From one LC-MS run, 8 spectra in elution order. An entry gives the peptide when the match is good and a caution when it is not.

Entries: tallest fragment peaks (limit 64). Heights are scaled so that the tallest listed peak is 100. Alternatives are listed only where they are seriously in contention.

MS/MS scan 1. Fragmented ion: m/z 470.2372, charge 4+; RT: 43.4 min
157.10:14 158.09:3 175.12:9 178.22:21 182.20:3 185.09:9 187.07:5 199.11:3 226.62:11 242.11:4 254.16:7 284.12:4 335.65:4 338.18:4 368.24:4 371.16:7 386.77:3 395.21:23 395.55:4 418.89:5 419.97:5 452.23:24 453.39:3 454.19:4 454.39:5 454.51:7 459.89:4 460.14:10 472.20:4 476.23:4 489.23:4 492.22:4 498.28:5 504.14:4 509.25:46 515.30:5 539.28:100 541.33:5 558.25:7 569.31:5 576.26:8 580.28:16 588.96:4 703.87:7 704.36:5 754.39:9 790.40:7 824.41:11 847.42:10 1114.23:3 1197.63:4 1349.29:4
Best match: SPGETSK[+114.0429]PRPFAGGGYR (prob. 0.99)
Cleavages seen: 12 of 16
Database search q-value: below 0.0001
Neutral mass: 1876.920 Da
Annotation:
157.10 14 a2
158.09 3 y1-NH3
175.12 9 y1
178.22 21 n/a
182.20 3 n/a
185.09 9 b2
187.07 5 internal GE
199.11 3 n/a
226.62 11 y4++
242.11 4 b3
254.16 7 internal PR
284.12 4 internal PGE
335.65 4 n/a
338.18 4 y2
368.24 4 n/a
371.16 7 b4
386.77 3 n/a
395.21 23 y3
395.55 4 n/a
418.89 5 n/a
419.97 5 n/a
452.23 24 y4
453.39 3 n/a
454.19 4 b5-H2O
454.39 5 n/a
454.51 7 n/a
459.89 4 n/a
460.14 10 n/a
472.20 4 b5
476.23 4 n/a
489.23 4 n/a
492.22 4 y5-NH3
498.28 5 internal PRPF
504.14 4 n/a
509.25 46 y5
515.30 5 n/a
539.28 100 y10++
541.33 5 n/a
558.25 7 n/a
569.31 5 n/a
576.26 8 n/a
580.28 16 y6
588.96 4 n/a
703.87 7 y12++
704.36 5 n/a
754.39 9 y13++
790.40 7 n/a
824.41 11 y8
847.42 10 y15++
1114.23 3 n/a
1197.63 4 n/a
1349.29 4 n/a

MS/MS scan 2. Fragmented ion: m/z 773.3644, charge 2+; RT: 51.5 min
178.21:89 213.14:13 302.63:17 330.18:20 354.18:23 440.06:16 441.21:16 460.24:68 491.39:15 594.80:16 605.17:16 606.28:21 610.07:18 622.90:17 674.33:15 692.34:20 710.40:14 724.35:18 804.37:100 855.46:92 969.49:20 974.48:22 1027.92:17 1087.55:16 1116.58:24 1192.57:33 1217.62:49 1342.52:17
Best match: [-17.0265]-QK[+114.0429]SMGLPTSDEQK (prob. 0.90)
Cleavages seen: 5 of 12
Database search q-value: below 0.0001
Neutral mass: 1544.714 Da
Annotation:
178.21 89 n/a
213.14 13 n/a
302.63 17 n/a
330.18 20 n/a
354.18 23 b2
440.06 16 n/a
441.21 16 b3
460.24 68 n/a
491.39 15 n/a
594.80 16 n/a
605.17 16 n/a
606.28 21 y5
610.07 18 n/a
622.90 17 n/a
674.33 15 n/a
692.34 20 n/a
710.40 14 n/a
724.35 18 b6-H2O
804.37 100 y7
855.46 92 n/a
969.49 20 n/a
974.48 22 y9
1027.92 17 n/a
1087.55 16 n/a
1116.58 24 n/a
1192.57 33 n/a
1217.62 49 n/a
1342.52 17 n/a

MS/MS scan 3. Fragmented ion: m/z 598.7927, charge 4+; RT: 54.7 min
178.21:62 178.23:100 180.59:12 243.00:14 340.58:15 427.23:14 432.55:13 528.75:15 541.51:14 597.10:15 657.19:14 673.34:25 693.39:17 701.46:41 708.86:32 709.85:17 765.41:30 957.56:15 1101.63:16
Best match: QQQDEAYLASLRADQEK[+114.0429]ER (prob. 0.60) or something else (prob. 0.40)
Neutral mass: 2391.142 Da
Annotation:
178.21 62 n/a
178.23 100 n/a
180.59 12 n/a
243.00 14 n/a
340.58 15 n/a
427.23 14 n/a
432.55 13 n/a
528.75 15 n/a
541.51 14 n/a
597.10 15 n/a
657.19 14 n/a
673.34 25 y10++
693.39 17 n/a
701.46 41 n/a
708.86 32 y11++
709.85 17 n/a
765.41 30 y12++
957.56 15 n/a
1101.63 16 n/a

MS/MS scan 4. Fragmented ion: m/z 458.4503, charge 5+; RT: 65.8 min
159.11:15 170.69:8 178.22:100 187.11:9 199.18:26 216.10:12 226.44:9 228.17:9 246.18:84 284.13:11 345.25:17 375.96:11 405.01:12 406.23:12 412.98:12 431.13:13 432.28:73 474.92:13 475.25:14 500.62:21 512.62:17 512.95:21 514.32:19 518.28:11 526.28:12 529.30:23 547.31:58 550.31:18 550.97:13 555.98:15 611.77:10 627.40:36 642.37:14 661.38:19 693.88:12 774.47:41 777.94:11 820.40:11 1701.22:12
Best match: IIRPFFLK[+114.0429]HESQMDSVVK (prob. 0.90)
Cleavages seen: 6 of 17
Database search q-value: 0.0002
Neutral mass: 2287.215 Da
Annotation:
159.11 15 internal SV-CO
170.69 8 n/a
178.22 100 n/a
187.11 9 internal SV
199.18 26 a2
216.10 12 internal SQ
226.44 9 n/a
228.17 9 y2-H2O
246.18 84 y2
284.13 11 n/a
345.25 17 y3
375.96 11 n/a
405.01 12 n/a
406.23 12 n/a
412.98 12 n/a
431.13 13 n/a
432.28 73 y4
474.92 13 n/a
475.25 14 n/a
500.62 21 n/a
512.62 17 n/a
512.95 21 n/a
514.32 19 internal IRPF
518.28 11 n/a
526.28 12 n/a
529.30 23 y5-H2O
547.31 58 y5
550.31 18 n/a
550.97 13 n/a
555.98 15 n/a
611.77 10 n/a
627.40 36 b5
642.37 14 n/a
661.38 19 n/a
693.88 12 n/a
774.47 41 b6
777.94 11 n/a
820.40 11 n/a
1701.22 12 n/a

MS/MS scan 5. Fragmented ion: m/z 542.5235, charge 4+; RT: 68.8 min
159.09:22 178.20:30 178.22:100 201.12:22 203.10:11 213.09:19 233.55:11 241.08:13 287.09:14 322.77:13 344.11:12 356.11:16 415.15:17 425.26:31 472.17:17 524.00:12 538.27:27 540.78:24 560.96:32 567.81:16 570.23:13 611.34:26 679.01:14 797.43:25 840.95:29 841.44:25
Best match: EEDLTEKK[+114.0429]PWWWHLR (prob. 0.45) or EEDLTEK[+114.0429]KPWWWHLR (prob. 0.45)
Neutral mass: 2166.065 Da
Annotation (top candidate):
159.09 22 imm W
178.20 30 n/a
178.22 100 n/a
201.12 22 n/a
203.10 11 n/a
213.09 19 n/a
233.55 11 n/a
241.08 13 b2-H2O
287.09 14 n/a
322.77 13 n/a
344.11 12 n/a
356.11 16 b3-H2O
415.15 17 n/a
425.26 31 y3
472.17 17 n/a
524.00 12 n/a
538.27 27 p-NH3++++
540.78 24 y7++
560.96 32 y11+++
567.81 16 n/a
570.23 13 b5-H2O
611.34 26 y4
679.01 14 n/a
797.43 25 y5
840.95 29 y11++
841.44 25 n/a

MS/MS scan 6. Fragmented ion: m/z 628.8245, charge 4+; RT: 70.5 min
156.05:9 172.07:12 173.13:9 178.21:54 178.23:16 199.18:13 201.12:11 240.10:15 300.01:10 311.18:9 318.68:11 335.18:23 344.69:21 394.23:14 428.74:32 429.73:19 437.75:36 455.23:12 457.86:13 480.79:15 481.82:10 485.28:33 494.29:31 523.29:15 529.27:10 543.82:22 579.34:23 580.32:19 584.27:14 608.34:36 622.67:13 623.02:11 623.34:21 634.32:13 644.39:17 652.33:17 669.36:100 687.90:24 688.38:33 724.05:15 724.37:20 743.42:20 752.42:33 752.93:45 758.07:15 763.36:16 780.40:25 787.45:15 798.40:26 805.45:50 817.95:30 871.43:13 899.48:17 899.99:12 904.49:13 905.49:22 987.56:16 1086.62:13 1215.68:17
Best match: GNATK[+114.0429]EYMESLQLKPGEVIYK (prob. 0.90)
Cleavages seen: 7 of 20
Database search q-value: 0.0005
Neutral mass: 2511.269 Da
Annotation:
156.05 9 n/a
172.07 12 b2
173.13 9 n/a
178.21 54 n/a
178.23 16 n/a
199.18 13 n/a
201.12 11 n/a
240.10 15 n/a
300.01 10 n/a
311.18 9 n/a
318.68 11 n/a
335.18 23 n/a
344.69 21 n/a
394.23 14 n/a
428.74 32 n/a
429.73 19 n/a
437.75 36 n/a
455.23 12 n/a
457.86 13 n/a
480.79 15 n/a
481.82 10 n/a
485.28 33 n/a
494.29 31 n/a
523.29 15 n/a
529.27 10 internal NATK[+114.0429]
543.82 22 n/a
579.34 23 y10-NH3++
580.32 19 n/a
584.27 14 n/a
608.34 36 n/a
622.67 13 n/a
623.02 11 n/a
623.34 21 n/a
634.32 13 n/a
644.39 17 y11++
652.33 17 n/a
669.36 100 n/a
687.90 24 y12++
688.38 33 n/a
724.05 15 n/a
724.37 20 n/a
743.42 20 y13-H2O++
752.42 33 y13++
752.93 45 y13++ isotope
758.07 15 n/a
763.36 16 n/a
780.40 25 n/a
787.45 15 n/a
798.40 26 n/a
805.45 50 y7
817.95 30 y14++
871.43 13 n/a
899.48 17 y15++
899.99 12 n/a
904.49 13 n/a
905.49 22 n/a
987.56 16 n/a
1086.62 13 n/a
1215.68 17 n/a

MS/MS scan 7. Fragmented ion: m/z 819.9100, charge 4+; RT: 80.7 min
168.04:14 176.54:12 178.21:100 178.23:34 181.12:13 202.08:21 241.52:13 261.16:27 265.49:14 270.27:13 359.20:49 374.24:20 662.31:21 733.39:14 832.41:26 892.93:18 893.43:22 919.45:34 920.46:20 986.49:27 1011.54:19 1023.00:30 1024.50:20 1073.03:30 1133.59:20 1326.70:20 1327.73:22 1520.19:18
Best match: RLDLDIDGLQK[+114.0429]ENC[+57.0215]PYVITSGITEQER (prob. 0.90)
Cleavages seen: 7 of 26
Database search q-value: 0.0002
Neutral mass: 3275.611 Da
Annotation:
168.04 14 n/a
176.54 12 n/a
178.21 100 n/a
178.23 34 n/a
181.12 13 n/a
202.08 21 n/a
241.52 13 n/a
261.16 27 n/a
265.49 14 n/a
270.27 13 n/a
359.20 49 n/a
374.24 20 n/a
662.31 21 y5
733.39 14 n/a
832.41 26 y7
892.93 18 b14++
893.43 22 b14++ isotope
919.45 34 y8
920.46 20 n/a
986.49 27 n/a
1011.54 19 b9
1023.00 30 b16++
1024.50 20 n/a
1073.03 30 n/a
1133.59 20 y10
1326.70 20 n/a
1327.73 22 n/a
1520.19 18 n/a

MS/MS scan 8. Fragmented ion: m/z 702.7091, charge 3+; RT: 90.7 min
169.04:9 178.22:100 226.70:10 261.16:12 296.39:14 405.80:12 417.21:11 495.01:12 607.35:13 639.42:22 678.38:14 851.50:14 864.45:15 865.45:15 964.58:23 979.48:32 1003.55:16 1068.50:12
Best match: LLK[+114.0429]GIPDLYDDAAIFEAK (prob. 0.90)
Cleavages seen: 7 of 17
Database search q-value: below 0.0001
Neutral mass: 2105.105 Da
Annotation:
169.04 9 n/a
178.22 100 n/a
226.70 10 n/a
261.16 12 n/a
296.39 14 n/a
405.80 12 n/a
417.21 11 n/a
495.01 12 n/a
607.35 13 y5
639.42 22 b5
678.38 14 y6
851.50 14 b7
864.45 15 y8
865.45 15 y8 isotope
964.58 23 b8
979.48 32 y9
1003.55 16 n/a
1068.50 12 n/a

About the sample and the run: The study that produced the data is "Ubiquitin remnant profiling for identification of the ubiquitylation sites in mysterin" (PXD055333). Biological source: Homo sapiens. Peptides were produced with trypsin as the protease. Spectra were acquired by HCD fragmentation; the instrument was Orbitrap Fusion Lumos.